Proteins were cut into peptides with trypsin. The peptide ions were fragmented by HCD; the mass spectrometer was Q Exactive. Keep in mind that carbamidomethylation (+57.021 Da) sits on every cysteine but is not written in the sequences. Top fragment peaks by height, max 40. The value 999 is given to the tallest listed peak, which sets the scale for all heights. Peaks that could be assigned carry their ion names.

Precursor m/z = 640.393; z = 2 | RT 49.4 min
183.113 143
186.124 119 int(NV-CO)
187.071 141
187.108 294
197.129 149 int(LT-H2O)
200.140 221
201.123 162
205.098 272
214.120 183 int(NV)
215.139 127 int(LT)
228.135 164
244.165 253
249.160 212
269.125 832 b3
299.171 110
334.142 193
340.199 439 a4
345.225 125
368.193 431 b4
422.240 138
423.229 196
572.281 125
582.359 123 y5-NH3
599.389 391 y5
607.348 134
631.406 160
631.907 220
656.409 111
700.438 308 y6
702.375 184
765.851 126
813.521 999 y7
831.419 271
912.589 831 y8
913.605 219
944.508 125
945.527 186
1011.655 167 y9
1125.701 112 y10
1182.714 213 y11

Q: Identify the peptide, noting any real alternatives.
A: PGNVVLTPTILR
Confidence in the match: secure
Could also be: -

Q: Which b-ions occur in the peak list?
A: b3 and b4.

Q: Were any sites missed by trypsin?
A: None.

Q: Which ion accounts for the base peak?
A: m/z 813.521, ion y7, the last 7 residues (LTPTILR), charge 1+.

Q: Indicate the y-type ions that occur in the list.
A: y5, y6, y7, y8, y9, y10 and y11.